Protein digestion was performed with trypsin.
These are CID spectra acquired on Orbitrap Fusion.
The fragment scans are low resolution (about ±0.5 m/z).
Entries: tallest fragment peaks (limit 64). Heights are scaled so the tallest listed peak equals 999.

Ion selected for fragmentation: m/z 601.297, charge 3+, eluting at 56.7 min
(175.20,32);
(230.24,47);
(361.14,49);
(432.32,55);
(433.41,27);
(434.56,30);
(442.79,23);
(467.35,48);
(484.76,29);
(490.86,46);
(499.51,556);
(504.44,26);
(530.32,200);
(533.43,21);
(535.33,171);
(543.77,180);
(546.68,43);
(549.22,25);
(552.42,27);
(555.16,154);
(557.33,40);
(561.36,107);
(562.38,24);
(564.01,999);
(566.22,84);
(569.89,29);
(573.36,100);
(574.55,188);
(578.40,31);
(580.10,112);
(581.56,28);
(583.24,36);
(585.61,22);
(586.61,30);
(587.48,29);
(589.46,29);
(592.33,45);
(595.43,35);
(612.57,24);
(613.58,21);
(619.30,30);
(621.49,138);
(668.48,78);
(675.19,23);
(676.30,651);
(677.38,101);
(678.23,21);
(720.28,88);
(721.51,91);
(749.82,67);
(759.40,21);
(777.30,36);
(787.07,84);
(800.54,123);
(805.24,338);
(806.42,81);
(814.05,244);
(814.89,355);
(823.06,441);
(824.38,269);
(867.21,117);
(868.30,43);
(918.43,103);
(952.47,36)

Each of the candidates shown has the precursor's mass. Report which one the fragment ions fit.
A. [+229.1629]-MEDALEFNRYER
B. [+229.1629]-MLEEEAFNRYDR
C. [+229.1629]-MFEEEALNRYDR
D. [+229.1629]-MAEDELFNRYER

Answer: D

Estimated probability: 0.99
Annotation:
175.20 y1
361.14 b1
432.32 b2
442.79 y6^2+
467.35 y3
499.51 y7^2+
561.36 b3
562.38 b3 isotope
564.01 y8^2+
621.49 y9^2+
668.48 b9^2+
676.30 b4
677.38 b4 isotope
720.28 y5-NH3
721.51 y11^2+
749.82 b10^2+
805.24 b5
806.42 b5 isotope
918.43 b6